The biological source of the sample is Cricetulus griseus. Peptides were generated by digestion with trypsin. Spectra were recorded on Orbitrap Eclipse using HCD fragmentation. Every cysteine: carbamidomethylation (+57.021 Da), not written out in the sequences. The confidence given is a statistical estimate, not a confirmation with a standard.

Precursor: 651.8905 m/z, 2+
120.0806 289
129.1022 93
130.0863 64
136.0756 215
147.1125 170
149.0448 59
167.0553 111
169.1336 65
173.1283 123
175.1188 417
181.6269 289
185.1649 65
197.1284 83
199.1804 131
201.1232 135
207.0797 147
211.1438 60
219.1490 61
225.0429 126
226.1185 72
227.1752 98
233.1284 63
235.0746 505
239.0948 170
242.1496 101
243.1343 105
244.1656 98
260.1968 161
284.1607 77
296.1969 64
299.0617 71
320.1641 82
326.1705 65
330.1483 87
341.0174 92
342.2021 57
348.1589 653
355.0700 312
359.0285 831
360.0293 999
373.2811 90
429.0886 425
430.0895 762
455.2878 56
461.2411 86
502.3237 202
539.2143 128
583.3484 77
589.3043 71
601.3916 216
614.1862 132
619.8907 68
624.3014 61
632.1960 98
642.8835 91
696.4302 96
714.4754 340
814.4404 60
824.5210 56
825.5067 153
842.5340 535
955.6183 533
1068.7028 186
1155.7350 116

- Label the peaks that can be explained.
  147.1125 y1, 260.1968 y2, 373.2811 y3, 502.3237 y4, 601.3916 y5, 714.4754 y6, 842.5340 y7, 955.6183 y8, 1068.7028 y9, 1155.7350 y10, 235.0746 b2, 348.1589 b3, 461.2411 b4, 589.3043 b5, 129.1022 y1-H2O, 130.0863 y1-NH3, 824.5210 y7-H2O, 825.5067 y7-NH3, 284.1607 b3-CH4SO, 330.1483 b3-H2O, 207.0797 a2, 320.1641 a3, 619.8907 prec-CH4SO(2+), 642.8835 prec-H2O(2+), 342.2021 internal LVE, 455.2878 internal LVEI

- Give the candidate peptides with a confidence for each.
  M[Oxidation]SLLQLVEILK (0.99)

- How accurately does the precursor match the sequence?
  theoretical_mz=651.8887; error=+2.8 ppm.

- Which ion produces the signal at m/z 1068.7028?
  The peak at m/z 1068.7028 comes from y9, that is, the last 9 residues (LLQLVEILK), charge 1+.

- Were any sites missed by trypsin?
  Zero missed sites.